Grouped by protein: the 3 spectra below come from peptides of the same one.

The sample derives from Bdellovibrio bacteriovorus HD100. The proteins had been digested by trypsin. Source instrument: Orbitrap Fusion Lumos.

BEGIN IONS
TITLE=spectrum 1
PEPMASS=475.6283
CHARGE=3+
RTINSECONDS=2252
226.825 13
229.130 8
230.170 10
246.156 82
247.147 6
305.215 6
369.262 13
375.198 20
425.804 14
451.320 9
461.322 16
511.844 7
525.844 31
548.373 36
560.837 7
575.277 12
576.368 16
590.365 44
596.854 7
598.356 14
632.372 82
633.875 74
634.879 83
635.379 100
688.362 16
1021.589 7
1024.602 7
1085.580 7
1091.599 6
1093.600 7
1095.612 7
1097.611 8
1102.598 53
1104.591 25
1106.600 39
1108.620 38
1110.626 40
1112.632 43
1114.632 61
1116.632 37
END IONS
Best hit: [TMTpro]-K[TMTpro]IAEEAR
Est. probability: 99%
Peak assignments:
229.130: y2-NH3
246.156: y2
305.215: intact tag
369.262: b1^2+
375.198: y3
425.804: b2^2+
461.322: b3^2+
525.844: b4^2+
575.277: y5
590.365: b5^2+
688.362: y6

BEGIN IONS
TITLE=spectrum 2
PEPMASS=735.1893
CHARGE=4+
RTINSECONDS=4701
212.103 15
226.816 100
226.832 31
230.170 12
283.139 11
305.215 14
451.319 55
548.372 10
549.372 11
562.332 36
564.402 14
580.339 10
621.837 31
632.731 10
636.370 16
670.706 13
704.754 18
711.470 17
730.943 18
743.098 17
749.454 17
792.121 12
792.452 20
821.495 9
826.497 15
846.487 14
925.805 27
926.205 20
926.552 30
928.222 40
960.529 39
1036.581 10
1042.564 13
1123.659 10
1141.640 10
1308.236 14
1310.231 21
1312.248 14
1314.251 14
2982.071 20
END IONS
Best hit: [TMTpro]-K[TMTpro]AEADIQK[TMTpro]VTDDFIK[TMTpro]
Est. probability: 99%
Peak assignments:
305.215: intact tag
451.319: y1
562.332: b5^2+
564.402: y2
632.731: b9^3+
704.754: b11^3+
711.470: y3
743.098: b12^3+
792.121: b13^3+
792.452: b13^3+ isotope
826.497: y4
1042.564: y6
1123.659: b5
1141.640: y7

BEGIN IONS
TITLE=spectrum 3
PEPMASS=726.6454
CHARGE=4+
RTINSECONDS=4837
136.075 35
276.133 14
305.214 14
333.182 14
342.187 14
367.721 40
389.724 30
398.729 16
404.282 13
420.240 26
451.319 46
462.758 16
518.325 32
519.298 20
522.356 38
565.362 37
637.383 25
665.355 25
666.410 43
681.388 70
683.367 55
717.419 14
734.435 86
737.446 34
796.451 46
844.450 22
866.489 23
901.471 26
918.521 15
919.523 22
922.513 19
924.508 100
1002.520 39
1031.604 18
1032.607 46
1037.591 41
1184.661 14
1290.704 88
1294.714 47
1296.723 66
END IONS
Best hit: [TMTpro]-VNYYGTPSPLSQVASISTPDAK[TMTpro]
Est. probability: 99%
Peak assignments:
136.075: Imm-Y
305.214: intact tag
367.721: y4^2+
404.282: b1
451.319: y1
518.325: b2
522.356: y2
637.383: y3
681.388: b3
734.435: y4
844.450: b4
901.471: b5
922.513: y6
1002.520: b6
Apparently also in the isolation window: [TMTpro]-NYTIQIFQEATNK[TMTpro]/3 at m/z 726.74, with y2 565.362, y3 666.410, b3 683.367, y4 737.446, b4 796.451, y5 866.489, b5 924.508, b6 1037.591, b7 1184.661

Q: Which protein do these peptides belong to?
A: Ribosome-recycling factor (frr, P61302).

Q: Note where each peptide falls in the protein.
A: VNYYGTPSPLSQVASISTPDAK (43-64), KIAEEAR (120-126), KAEADIQKVTDDFIK (156-170).

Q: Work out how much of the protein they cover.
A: Coverage by residue: 44 of 186 (24%).